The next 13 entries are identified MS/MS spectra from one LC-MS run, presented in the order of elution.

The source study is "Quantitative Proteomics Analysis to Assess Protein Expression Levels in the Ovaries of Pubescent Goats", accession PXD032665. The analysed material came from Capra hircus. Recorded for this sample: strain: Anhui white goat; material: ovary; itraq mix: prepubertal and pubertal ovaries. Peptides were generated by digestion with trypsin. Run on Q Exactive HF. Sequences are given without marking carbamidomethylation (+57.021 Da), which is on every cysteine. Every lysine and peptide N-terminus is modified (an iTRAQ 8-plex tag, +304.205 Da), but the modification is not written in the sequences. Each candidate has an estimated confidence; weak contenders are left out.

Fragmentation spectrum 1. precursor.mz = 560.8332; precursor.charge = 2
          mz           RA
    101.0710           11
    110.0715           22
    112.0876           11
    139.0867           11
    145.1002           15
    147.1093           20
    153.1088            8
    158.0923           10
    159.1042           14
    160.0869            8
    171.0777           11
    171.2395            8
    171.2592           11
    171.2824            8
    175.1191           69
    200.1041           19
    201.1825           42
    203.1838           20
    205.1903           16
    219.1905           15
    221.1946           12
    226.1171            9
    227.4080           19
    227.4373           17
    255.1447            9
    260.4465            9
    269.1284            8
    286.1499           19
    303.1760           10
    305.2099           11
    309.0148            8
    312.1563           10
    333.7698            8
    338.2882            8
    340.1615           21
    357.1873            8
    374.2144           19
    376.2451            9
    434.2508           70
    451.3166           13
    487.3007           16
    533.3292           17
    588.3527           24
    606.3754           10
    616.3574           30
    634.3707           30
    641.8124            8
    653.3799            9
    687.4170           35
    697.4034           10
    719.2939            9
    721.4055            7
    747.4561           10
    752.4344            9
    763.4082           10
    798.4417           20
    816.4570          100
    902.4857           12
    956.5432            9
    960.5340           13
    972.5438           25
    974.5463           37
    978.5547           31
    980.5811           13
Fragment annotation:
* 175.12 = y1
* 303.18 = y2
* 374.21 = y3
* 487.30 = y4
* 588.35 = y5
* 687.42 = y6
* 434.25 = b1
* 533.33 = b2
* 634.37 = b3
* 747.46 = b4
* 158.09 = y1-NH3
* 286.15 = y2-NH3
* 357.19 = y3-NH3
* 616.36 = b3-H2O
* 606.38 = a3
* 101.07 = imm Q
* 112.09 = imm R-NH3
Top hit: EVTLAQR [almost certain]
Formula: C41[13C]7H85N14[15N]O15 | Mass error: -3.2 ppm | Residues the ladder does not order: none

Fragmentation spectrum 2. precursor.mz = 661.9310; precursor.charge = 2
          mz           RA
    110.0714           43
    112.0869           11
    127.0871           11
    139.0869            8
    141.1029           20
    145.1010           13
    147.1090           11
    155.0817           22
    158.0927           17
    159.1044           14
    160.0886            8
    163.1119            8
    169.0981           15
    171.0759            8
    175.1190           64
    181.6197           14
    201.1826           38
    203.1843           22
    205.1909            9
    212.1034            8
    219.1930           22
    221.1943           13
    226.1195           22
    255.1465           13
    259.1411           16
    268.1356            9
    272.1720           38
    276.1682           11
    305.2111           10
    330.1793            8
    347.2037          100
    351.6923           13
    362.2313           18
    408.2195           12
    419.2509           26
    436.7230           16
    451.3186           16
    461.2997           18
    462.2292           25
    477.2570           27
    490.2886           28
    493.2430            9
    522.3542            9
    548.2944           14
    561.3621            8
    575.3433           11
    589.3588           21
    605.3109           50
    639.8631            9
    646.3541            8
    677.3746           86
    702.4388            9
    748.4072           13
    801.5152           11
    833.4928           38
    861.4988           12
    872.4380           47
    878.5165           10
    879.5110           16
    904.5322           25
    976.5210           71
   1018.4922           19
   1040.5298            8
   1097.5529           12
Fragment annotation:
* 451.32 = y1
* 522.35 = y2
* 419.25 = b1
* 490.29 = b2
* 589.36 = b3
* 702.44 = b4
* 801.52 = b5
* 561.36 = a3
* 305.21 = tag ion
Top hit: NAVIVAK [highly likely]
Formula: C46[13C]14H107N15[15N]2O15 | Mass error: -5.2 ppm | Residues the ladder does not order: none

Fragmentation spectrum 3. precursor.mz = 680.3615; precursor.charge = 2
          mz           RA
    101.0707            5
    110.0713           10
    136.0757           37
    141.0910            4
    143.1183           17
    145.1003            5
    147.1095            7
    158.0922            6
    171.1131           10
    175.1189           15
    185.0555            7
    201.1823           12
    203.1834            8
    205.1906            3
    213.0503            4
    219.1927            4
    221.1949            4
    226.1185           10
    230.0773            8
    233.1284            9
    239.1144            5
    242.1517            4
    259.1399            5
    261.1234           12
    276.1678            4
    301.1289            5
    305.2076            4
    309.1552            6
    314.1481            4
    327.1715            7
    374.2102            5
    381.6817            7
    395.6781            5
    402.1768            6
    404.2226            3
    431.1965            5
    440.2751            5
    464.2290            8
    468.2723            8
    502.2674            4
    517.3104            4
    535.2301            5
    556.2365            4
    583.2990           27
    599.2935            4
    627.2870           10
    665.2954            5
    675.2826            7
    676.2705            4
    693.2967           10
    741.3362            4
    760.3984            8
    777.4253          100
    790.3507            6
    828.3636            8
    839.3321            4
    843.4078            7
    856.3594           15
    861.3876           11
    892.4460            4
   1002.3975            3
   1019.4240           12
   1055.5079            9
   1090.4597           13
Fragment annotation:
* 175.12 = y1
* 276.17 = y2
* 404.22 = y3
* 517.31 = y4
* 777.43 = y6
* 892.45 = y7
* 468.27 = b1
* 583.30 = b2
* 843.41 = b4
* 158.09 = y1-NH3
* 259.14 = y2-NH3
* 760.40 = y6-NH3
* 440.28 = a1
* 233.13 = int(PY-CO)
* 261.12 = int(PY)
* 101.07 = imm Q
* 136.08 = imm Y
Top hit: YDPYLQTR [almost certain]
Formula: C55[13C]7H94N15[15N]O18 | Mass error: -3.9 ppm | Residues the ladder does not order: P3-Y4

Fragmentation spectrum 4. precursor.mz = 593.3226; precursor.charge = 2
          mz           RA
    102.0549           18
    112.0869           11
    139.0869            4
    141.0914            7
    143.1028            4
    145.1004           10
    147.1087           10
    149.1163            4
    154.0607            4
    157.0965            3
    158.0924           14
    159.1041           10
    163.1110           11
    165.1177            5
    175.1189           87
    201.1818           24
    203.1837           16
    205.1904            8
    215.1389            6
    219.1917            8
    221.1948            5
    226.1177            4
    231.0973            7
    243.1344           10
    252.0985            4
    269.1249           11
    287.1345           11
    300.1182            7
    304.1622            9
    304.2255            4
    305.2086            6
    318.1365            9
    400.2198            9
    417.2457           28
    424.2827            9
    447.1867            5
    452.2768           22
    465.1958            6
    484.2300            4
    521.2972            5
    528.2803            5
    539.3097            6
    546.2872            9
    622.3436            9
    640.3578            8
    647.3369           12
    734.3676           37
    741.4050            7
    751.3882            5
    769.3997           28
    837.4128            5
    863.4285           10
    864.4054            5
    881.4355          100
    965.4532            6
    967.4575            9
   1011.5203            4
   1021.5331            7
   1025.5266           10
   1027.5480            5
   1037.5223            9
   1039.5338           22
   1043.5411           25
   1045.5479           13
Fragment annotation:
* 175.12 = y1
* 304.16 = y2
* 417.25 = y3
* 546.29 = y4
* 647.34 = y5
* 734.37 = y6
* 452.28 = b1
* 539.31 = b2
* 640.36 = b3
* 769.40 = b4
* 1011.52 = b6
* 158.09 = y1-NH3
* 287.13 = y2-NH3
* 400.22 = y3-NH3
* 528.28 = y4-H2O
* 521.30 = b2-H2O
* 622.34 = b3-H2O
* 751.39 = b4-H2O
* 424.28 = a1
* 741.41 = a4
* 102.05 = imm E
* 112.09 = imm R-NH3
Top hit: FSTELER [almost certain]
Formula: C45[13C]7H84N13[15N]O17 | Mass error: -3.2 ppm | Residues the ladder does not order: none

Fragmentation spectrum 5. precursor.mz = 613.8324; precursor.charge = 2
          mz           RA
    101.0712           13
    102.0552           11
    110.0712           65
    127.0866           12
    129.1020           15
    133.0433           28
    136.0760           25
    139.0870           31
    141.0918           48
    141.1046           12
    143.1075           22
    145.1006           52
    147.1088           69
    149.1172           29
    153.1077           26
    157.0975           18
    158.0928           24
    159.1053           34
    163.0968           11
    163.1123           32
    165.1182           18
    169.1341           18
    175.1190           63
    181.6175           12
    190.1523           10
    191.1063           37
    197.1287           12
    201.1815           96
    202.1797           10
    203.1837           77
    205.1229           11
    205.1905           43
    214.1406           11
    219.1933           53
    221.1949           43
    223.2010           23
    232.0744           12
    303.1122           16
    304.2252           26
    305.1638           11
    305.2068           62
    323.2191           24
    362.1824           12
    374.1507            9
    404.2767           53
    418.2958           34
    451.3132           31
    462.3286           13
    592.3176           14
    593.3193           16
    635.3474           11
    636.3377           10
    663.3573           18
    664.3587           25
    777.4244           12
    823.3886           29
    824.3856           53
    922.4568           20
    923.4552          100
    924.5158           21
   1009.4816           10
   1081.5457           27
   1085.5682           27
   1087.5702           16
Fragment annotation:
* 175.12 = y1
* 592.32 = y6
* 663.36 = y7
* 823.39 = y8
* 404.28 = b1
* 635.35 = b3
* 777.42 = b5
* 158.09 = y1-NH3
* 305.16 = y2-NH3
* 362.18 = y3-NH3
* 133.04 = imm C(cam)
Top hit: VCAAAAGFR [highly likely]
Formula: C46[13C]7H87N16[15N]O14S | Mass error: -3.4 ppm | Residues the ladder does not order: A6-F8

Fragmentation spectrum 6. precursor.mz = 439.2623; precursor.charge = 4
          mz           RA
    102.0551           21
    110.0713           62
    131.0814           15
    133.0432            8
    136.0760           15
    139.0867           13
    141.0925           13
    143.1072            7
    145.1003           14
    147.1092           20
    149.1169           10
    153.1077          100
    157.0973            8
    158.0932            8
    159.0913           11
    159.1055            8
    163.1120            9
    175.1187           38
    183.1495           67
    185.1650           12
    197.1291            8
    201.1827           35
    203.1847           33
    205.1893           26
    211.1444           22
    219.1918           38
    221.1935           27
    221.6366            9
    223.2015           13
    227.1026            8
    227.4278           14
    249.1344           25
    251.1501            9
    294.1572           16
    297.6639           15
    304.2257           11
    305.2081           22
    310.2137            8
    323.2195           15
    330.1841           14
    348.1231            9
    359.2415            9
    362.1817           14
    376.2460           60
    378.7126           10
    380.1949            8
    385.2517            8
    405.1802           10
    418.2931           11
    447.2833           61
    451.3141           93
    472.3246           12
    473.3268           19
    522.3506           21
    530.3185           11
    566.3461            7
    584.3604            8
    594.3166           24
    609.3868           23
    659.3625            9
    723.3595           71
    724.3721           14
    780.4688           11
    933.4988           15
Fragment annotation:
* 451.31 = y1
* 522.35 = y2
* 609.39 = y3
* 376.25 = b1
* 447.28 = b2
* 594.32 = b3
* 723.36 = b4
* 933.50 = b6
* 530.32 = b3-CH4SO
* 659.36 = b4-CH4SO
* 102.06 = imm E
* 305.21 = tag ion
Top hit: AAM(+15.99)EPIVISAK [almost certain]
Formula: C64[13C]14H136N18[15N]2O22S | Mass error: -3.9 ppm | Residues the ladder does not order: P5-I6, V7-I8

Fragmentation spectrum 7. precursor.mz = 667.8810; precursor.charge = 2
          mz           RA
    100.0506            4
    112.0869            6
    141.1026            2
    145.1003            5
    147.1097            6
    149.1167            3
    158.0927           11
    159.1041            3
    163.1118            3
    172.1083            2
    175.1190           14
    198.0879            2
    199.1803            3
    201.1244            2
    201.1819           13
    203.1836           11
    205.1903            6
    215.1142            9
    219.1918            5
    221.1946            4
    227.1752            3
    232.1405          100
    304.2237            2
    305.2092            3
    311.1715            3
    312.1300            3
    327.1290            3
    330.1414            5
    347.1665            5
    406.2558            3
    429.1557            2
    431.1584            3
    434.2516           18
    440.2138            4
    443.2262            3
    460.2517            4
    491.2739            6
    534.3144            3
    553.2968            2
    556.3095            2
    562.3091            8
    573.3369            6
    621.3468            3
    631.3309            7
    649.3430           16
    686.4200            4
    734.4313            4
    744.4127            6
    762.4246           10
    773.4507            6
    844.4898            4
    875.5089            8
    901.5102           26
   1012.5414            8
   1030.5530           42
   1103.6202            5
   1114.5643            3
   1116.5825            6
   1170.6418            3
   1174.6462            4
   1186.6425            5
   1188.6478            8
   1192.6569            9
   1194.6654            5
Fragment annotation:
* 175.12 = y1
* 232.14 = y2
* 347.17 = y3
* 460.25 = y4
* 573.34 = y5
* 686.42 = y6
* 773.45 = y7
* 844.49 = y8
* 901.51 = y9
* 434.25 = b1
* 491.27 = b2
* 562.31 = b3
* 649.34 = b4
* 762.42 = b5
* 875.51 = b6
* 1103.62 = b8
* 158.09 = y1-NH3
* 215.11 = y2-NH3
* 330.14 = y3-NH3
* 443.23 = y4-NH3
* 556.31 = y5-NH3
* 631.33 = b4-H2O
* 744.41 = b5-H2O
* 406.26 = a1
* 534.31 = a3
* 621.35 = a4
* 734.43 = a5
* 199.18 = int(IL-CO)
* 201.12 = int(SI)
* 227.18 = int(IL)
* 112.09 = imm R-NH3
Top hit: EGASILLDGR [almost certain]
Formula: C50[13C]7H99N16[15N]O19 | Mass error: -2.5 ppm | Residues the ladder does not order: none

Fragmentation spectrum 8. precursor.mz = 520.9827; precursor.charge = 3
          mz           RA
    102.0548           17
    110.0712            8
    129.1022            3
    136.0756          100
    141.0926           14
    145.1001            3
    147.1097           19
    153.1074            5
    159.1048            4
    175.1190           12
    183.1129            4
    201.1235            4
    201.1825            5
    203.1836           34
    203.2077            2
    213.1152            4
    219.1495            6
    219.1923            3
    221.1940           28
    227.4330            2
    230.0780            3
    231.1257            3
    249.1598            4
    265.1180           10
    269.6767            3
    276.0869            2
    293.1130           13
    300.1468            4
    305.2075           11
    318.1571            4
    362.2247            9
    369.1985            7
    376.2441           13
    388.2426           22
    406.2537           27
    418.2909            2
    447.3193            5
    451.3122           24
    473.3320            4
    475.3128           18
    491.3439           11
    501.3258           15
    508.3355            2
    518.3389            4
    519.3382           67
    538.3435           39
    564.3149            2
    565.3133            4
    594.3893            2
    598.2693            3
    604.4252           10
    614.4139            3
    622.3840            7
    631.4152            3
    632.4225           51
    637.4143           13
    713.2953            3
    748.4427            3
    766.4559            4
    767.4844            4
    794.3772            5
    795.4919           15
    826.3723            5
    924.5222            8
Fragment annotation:
* 451.31 = y1
* 538.34 = y2
* 269.68 = y2(2+)
* 637.41 = y3
* 766.46 = y4
* 406.25 = b1
* 519.34 = b2
* 632.42 = b3
* 795.49 = b4
* 924.52 = b5
* 748.44 = y4-H2O
* 501.33 = b2-H2O
* 614.41 = b3-H2O
* 491.34 = a2
* 604.43 = a3
* 767.48 = a4
* 102.05 = imm E
* 136.08 = imm Y
* 305.21 = tag ion
Top hit: TLIYEVSK [almost certain]
Formula: C58[13C]14H121N15[15N]2O20 | Mass error: -7.8 ppm | Residues the ladder does not order: none

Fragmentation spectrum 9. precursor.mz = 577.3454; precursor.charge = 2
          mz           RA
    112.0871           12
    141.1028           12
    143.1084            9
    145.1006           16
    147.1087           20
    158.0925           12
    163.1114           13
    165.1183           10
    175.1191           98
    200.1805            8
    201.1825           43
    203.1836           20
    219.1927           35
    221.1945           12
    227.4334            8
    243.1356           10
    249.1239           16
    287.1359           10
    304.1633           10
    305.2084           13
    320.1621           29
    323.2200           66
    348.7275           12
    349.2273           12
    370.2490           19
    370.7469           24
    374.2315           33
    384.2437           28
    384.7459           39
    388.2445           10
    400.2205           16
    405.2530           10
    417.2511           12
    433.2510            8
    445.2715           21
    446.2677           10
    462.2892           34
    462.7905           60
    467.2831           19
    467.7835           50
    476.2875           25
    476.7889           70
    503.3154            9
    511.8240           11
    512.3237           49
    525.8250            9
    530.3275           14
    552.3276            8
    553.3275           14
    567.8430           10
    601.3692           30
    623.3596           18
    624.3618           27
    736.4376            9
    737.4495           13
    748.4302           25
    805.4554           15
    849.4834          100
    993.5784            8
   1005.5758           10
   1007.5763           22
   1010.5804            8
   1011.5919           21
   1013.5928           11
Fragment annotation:
* 175.12 = y1
* 304.16 = y2
* 417.25 = y3
* 530.33 = y4
* 601.37 = y5
* 748.43 = y6
* 553.33 = b2
* 624.36 = b3
* 737.45 = b4
* 158.09 = y1-NH3
* 287.14 = y2-NH3
* 400.22 = y3-NH3
* 512.32 = y4-H2O
* 112.09 = imm R-NH3
Top hit: TFAILER [almost certain]
Formula: C46[13C]7H88N13[15N]O14 | Mass error: -4.1 ppm | Residues the ladder does not order: none

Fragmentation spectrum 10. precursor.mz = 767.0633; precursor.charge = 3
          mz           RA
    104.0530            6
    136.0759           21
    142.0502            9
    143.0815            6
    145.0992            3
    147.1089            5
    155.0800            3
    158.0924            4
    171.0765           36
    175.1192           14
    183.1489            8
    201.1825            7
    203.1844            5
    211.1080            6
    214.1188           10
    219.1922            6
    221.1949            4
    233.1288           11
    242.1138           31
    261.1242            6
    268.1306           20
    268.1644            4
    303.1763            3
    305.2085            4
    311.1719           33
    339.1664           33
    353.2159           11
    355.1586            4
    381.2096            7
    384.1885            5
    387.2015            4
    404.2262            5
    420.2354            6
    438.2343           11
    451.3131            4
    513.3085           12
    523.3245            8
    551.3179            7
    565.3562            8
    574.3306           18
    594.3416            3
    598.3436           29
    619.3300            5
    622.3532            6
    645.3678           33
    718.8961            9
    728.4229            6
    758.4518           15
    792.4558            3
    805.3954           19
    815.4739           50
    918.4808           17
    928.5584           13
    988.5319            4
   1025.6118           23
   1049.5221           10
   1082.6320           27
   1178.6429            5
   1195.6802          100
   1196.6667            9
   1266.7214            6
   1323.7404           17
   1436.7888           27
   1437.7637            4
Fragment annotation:
* 451.31 = y1
* 565.36 = y3
* 728.42 = y4
* 988.53 = y6
* 420.24 = b1
* 619.33 = b3
* 805.40 = b5
* 918.48 = b6
* 1049.52 = b7
* 104.05 = imm M
* 136.08 = imm Y
* 305.21 = tag ion
Top hit: DAQGELMVYPYYGGK [highly likely]
Formula: C91[13C]14H159N23[15N]2O30S | Mass error: -5.9 ppm | Residues the ladder does not order: A2-Q3, G4-E5, V8-Y9, P10-Y11

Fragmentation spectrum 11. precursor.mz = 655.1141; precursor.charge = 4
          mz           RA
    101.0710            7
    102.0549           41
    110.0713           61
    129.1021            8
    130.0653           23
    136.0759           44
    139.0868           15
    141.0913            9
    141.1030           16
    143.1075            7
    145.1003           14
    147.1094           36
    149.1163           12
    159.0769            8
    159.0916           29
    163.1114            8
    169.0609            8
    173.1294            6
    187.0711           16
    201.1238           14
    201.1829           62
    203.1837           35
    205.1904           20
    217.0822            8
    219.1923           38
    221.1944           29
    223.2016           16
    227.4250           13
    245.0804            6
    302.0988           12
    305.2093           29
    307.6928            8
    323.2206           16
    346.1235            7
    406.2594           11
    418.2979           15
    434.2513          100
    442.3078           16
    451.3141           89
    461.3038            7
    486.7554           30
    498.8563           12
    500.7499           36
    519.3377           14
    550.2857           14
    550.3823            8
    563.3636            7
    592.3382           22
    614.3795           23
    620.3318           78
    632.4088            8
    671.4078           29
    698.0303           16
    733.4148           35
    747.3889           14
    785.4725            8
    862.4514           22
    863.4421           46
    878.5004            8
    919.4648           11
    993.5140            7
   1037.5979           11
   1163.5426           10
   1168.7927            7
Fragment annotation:
* 451.31 = y1
* 442.31 = y2(2+)
* 498.86 = y3(2+)
* 563.36 = y4(2+)
* 671.41 = y6(2+)
* 785.47 = y8(2+)
* 878.50 = y10(2+)
* 434.25 = b1
* 620.33 = b2
* 733.41 = b3
* 862.45 = b4
* 919.46 = b5
* 1163.54 = b7
* 406.26 = a1
* 592.34 = a2
* 346.12 = int(SEE)
* 102.05 = imm E
* 159.09 = imm W
* 305.21 = tag ion
Top hit: EWLEGEDLSEELKK [almost certain]
Formula: C96[13C]21H189N26[15N]3O37 | Mass error: -5.4 ppm | Residues the ladder does not order: S9-E10

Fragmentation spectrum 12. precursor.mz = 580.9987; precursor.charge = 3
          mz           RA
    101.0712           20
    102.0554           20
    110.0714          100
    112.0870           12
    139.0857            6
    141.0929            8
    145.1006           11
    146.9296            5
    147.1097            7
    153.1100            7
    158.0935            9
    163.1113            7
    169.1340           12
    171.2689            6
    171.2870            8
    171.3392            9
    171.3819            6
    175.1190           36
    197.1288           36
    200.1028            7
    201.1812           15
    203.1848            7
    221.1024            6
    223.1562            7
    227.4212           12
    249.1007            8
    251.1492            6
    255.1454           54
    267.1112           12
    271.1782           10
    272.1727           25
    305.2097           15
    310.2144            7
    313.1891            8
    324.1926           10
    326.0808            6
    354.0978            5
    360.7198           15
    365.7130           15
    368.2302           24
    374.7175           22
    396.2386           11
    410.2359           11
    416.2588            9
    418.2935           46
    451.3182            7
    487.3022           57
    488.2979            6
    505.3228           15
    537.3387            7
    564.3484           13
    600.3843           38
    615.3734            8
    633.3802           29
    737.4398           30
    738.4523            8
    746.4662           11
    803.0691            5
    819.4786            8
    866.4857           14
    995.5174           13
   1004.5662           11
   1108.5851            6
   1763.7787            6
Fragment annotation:
* 175.12 = y1
* 416.26 = y3
* 487.30 = y4
* 600.38 = y5
* 737.44 = y6
* 866.49 = y7
* 995.52 = y8
* 418.29 = b1
* 505.32 = b2
* 633.38 = b3
* 746.47 = b4
* 1004.57 = b6
* 158.09 = y1-NH3
* 271.18 = y2-NH3
* 615.37 = b3-H2O
* 200.10 = int(AQ)
* 223.16 = int(HL-CO)
* 251.15 = int(HL)
* 101.07 = imm Q
* 102.06 = imm E
* 110.07 = imm H
* 112.09 = imm R-NH3
* 305.21 = tag ion
Top hit: LSQLEEHLAQLR [almost certain]
Formula: C69[13C]7H129N22[15N]O23 | Mass error: -5.4 ppm | Residues the ladder does not order: Q10-L11

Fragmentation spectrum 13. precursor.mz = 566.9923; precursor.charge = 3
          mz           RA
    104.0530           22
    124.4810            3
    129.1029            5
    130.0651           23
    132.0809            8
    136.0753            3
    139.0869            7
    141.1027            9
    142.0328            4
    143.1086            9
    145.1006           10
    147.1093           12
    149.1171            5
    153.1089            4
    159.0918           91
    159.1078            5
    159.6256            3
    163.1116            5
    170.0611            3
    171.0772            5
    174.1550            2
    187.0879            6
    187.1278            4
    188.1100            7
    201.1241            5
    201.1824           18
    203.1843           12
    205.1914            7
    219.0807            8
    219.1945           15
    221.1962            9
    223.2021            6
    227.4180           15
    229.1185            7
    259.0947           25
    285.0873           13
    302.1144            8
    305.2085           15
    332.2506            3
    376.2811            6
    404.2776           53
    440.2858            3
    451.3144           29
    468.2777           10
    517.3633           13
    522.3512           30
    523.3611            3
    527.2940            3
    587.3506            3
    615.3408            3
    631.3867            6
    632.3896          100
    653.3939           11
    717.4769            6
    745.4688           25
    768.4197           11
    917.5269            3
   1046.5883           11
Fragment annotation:
* 451.31 = y1
* 522.35 = y2
* 653.39 = y3
* 768.42 = y4
* 404.28 = b1
* 517.36 = b2
* 632.39 = b3
* 745.47 = b4
* 1046.59 = b6
* 376.28 = a1
* 717.48 = a4
* 201.12 = int(LD-CO)
* 229.12 = int(LD)
* 302.11 = int(WD)
* 104.05 = imm M
* 159.09 = imm W
Top hit: VLDLWDMAK [almost certain]
Formula: C64[13C]14H127N17[15N]2O20S | Mass error: -5.0 ppm | Residues the ladder does not order: none